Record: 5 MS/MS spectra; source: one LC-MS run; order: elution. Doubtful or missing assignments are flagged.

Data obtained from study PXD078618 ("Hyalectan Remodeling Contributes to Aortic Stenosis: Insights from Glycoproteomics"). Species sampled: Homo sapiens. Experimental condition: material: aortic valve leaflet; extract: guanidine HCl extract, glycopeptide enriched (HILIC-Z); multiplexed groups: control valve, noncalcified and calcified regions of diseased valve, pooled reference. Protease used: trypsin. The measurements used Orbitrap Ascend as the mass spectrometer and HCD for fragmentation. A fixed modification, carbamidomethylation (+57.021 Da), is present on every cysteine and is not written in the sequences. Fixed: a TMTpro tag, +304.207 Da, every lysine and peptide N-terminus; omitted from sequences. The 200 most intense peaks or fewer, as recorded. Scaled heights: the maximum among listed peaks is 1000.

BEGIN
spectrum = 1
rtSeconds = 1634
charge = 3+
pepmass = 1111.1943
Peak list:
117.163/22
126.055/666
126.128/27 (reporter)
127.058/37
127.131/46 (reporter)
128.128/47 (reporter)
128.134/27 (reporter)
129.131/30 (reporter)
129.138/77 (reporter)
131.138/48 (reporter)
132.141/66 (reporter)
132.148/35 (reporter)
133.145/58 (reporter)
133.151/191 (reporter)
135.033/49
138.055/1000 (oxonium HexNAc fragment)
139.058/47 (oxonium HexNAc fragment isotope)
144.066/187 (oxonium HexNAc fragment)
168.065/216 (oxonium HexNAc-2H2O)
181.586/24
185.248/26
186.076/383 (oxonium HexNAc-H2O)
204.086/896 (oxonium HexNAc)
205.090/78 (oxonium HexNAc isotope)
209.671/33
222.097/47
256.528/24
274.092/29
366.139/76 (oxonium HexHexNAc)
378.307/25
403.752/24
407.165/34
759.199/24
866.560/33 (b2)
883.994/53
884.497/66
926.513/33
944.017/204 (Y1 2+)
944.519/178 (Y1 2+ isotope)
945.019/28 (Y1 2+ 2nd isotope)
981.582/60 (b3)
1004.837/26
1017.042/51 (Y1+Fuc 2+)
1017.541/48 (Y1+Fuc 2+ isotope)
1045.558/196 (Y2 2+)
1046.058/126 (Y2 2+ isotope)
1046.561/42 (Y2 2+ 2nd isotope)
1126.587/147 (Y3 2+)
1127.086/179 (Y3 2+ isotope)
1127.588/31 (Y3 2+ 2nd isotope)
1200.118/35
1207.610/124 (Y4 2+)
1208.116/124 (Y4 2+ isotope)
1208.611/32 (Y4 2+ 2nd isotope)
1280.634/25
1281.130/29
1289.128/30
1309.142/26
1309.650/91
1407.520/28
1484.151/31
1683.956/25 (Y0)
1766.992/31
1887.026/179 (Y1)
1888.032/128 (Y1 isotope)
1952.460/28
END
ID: KEDALN(HexNAc5Hex3Fuc1)ETR (confidence 90%)

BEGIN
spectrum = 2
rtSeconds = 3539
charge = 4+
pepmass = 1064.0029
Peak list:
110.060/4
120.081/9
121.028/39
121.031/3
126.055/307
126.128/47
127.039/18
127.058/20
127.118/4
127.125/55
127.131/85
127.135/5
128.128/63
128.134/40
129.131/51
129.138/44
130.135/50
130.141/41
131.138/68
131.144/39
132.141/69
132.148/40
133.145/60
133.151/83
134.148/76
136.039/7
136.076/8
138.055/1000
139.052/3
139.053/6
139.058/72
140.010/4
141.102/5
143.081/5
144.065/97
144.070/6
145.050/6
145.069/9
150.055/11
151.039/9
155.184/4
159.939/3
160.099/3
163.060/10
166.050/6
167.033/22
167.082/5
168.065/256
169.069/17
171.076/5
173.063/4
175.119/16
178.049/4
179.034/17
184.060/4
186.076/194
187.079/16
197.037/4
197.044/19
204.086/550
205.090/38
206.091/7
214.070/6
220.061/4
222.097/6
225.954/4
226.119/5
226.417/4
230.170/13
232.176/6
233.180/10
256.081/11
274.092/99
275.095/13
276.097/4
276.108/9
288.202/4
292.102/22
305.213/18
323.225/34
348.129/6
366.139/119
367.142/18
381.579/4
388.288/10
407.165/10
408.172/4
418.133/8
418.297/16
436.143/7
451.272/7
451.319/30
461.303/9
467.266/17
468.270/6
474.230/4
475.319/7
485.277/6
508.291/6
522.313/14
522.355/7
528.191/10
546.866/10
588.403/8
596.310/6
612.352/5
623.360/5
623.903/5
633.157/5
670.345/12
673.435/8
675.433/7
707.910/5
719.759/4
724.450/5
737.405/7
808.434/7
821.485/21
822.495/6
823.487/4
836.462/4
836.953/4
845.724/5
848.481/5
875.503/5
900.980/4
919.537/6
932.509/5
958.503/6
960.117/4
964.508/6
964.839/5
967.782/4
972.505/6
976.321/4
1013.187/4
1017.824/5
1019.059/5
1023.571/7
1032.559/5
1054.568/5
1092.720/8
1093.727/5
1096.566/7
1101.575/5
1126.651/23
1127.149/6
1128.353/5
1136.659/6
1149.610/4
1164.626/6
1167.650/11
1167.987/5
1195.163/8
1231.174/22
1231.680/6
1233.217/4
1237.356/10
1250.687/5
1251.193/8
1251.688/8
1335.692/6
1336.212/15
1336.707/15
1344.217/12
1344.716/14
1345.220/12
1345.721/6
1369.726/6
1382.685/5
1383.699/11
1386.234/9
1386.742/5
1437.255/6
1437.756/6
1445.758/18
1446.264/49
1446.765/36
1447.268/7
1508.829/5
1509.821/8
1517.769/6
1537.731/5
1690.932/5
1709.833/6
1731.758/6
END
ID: unidentified

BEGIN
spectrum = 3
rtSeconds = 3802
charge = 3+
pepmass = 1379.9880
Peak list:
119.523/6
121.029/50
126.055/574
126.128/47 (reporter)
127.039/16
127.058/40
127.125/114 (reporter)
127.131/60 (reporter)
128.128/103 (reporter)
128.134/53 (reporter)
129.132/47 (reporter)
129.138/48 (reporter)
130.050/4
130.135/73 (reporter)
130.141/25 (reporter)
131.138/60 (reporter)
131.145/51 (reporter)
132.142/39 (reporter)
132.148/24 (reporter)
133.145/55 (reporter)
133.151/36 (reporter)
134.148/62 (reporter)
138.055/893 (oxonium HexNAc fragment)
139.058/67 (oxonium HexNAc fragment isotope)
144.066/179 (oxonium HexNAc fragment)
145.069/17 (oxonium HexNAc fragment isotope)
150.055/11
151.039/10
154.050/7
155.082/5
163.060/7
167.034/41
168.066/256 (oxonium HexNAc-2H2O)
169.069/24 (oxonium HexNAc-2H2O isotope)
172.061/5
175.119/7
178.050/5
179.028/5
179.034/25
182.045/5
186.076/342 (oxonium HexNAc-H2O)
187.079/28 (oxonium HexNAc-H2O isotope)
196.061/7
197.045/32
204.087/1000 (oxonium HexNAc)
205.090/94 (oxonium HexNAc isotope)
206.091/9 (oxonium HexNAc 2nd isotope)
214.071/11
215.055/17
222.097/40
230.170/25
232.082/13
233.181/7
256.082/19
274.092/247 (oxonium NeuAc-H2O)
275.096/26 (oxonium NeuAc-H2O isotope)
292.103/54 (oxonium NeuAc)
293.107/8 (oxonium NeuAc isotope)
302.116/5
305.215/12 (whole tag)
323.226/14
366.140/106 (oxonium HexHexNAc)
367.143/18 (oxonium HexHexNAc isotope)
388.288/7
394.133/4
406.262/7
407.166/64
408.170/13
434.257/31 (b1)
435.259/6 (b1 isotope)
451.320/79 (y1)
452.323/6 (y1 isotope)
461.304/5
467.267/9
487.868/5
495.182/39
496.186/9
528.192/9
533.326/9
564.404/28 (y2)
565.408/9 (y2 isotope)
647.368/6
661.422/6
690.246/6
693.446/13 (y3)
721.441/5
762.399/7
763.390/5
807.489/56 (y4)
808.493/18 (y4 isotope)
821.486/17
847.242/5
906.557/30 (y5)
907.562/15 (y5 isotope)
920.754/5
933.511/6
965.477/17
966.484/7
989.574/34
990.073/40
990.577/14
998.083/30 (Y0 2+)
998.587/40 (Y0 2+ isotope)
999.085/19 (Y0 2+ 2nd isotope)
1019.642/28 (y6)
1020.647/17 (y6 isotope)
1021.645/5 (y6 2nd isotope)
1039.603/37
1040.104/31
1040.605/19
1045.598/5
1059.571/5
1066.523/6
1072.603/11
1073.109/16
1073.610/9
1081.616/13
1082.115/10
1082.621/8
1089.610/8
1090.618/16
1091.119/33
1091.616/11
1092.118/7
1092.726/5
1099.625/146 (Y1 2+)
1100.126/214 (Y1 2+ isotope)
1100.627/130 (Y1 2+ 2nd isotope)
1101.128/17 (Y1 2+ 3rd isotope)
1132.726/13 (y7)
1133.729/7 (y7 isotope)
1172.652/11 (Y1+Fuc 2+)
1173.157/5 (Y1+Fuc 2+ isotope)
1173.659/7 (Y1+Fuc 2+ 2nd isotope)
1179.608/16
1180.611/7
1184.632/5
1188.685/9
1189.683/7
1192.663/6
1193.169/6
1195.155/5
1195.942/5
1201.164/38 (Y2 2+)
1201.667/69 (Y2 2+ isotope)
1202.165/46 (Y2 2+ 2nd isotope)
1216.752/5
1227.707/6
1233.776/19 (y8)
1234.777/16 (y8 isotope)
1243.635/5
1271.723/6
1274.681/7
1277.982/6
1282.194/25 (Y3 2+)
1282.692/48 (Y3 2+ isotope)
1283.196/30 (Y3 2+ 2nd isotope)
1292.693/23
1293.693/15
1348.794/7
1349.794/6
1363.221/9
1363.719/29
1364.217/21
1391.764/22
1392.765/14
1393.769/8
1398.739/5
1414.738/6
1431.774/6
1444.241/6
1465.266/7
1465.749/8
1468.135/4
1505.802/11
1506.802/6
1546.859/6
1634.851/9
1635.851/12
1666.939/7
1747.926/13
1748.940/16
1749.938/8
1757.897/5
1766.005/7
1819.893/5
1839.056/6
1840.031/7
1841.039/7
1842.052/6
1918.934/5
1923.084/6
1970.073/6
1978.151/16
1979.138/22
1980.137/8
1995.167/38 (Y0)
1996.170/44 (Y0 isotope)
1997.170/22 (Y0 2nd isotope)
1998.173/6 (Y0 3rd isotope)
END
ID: EVN(HexNAc6Hex3Fuc1NeuAc1)DTLLVNELK isolated at M+1 (confidence 90%)

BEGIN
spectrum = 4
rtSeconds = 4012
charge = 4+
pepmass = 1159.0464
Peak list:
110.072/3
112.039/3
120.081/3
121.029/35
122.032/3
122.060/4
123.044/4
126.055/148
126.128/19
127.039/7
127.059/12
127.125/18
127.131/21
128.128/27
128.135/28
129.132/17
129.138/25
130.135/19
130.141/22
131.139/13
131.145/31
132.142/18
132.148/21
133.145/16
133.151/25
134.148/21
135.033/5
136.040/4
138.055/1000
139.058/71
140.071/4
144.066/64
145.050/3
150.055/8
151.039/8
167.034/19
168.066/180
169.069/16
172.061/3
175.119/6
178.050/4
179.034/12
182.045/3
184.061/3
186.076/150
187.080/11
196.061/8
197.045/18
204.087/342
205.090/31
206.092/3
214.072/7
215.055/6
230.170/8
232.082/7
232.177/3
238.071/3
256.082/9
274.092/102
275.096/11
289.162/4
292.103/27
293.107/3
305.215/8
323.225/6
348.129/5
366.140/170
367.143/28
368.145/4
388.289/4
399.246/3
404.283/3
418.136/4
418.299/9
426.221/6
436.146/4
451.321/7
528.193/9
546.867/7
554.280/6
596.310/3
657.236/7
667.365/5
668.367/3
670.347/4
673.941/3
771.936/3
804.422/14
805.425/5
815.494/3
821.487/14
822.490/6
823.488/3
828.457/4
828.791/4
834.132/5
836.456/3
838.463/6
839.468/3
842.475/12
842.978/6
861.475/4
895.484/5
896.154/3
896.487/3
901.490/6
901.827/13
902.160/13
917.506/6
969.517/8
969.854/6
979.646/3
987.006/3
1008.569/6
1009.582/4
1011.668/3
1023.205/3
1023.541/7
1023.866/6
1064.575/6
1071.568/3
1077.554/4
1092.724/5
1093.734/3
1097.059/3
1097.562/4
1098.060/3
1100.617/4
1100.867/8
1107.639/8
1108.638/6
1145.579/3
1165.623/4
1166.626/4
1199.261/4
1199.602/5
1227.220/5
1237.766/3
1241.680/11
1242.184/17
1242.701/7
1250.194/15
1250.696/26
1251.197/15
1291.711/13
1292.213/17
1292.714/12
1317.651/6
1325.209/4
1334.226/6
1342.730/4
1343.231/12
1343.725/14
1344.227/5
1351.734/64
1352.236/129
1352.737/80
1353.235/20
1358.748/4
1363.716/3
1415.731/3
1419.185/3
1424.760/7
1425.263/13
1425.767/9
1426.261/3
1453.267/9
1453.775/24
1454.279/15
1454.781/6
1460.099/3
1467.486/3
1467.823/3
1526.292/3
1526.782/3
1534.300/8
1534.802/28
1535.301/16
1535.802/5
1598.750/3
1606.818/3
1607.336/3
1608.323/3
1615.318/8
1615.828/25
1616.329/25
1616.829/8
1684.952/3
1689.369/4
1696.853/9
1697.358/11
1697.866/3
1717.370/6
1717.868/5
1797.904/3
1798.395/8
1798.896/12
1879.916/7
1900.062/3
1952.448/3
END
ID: not identified

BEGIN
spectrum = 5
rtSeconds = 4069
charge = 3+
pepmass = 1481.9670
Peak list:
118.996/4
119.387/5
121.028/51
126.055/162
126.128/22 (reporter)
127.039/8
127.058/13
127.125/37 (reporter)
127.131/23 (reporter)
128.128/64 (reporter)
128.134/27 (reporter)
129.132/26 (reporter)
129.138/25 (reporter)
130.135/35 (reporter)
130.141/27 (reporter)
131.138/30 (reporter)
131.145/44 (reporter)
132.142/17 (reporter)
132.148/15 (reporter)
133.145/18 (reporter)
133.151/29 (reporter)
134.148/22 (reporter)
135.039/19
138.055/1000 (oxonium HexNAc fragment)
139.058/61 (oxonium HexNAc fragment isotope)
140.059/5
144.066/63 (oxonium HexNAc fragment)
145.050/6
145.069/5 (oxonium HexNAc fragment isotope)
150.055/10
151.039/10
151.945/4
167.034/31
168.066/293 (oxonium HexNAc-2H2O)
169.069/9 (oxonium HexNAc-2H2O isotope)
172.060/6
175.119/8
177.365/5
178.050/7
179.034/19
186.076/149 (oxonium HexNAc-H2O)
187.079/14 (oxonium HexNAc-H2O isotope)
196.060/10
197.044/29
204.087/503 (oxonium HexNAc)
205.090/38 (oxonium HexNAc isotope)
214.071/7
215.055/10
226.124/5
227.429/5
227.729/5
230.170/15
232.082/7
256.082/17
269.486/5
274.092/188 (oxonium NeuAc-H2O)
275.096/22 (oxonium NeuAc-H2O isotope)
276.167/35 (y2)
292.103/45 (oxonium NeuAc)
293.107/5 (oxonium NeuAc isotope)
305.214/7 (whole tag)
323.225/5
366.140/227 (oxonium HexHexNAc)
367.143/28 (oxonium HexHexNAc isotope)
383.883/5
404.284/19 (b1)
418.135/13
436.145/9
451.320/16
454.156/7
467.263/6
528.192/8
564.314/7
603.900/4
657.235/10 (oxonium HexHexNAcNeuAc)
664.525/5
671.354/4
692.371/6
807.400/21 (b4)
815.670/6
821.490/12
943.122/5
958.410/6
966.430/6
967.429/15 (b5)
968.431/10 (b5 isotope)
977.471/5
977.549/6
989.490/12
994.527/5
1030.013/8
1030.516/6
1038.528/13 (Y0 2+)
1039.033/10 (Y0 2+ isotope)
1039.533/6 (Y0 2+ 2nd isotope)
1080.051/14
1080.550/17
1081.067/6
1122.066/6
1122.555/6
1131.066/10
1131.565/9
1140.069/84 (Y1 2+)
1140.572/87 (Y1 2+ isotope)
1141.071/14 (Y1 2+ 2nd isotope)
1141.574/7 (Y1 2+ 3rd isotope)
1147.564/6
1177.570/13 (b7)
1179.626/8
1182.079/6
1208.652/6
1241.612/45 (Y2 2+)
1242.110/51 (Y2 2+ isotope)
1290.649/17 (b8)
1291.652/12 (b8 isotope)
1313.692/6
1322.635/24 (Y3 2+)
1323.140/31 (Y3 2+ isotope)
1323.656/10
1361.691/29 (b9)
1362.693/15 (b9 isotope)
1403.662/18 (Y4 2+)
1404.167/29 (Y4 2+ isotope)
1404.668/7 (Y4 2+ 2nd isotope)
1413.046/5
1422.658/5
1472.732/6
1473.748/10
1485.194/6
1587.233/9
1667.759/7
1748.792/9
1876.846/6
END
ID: VCQDCPLLAPLN(HexNAc4Hex6NeuAc2)DTR isolated at M+1 (confidence 90%)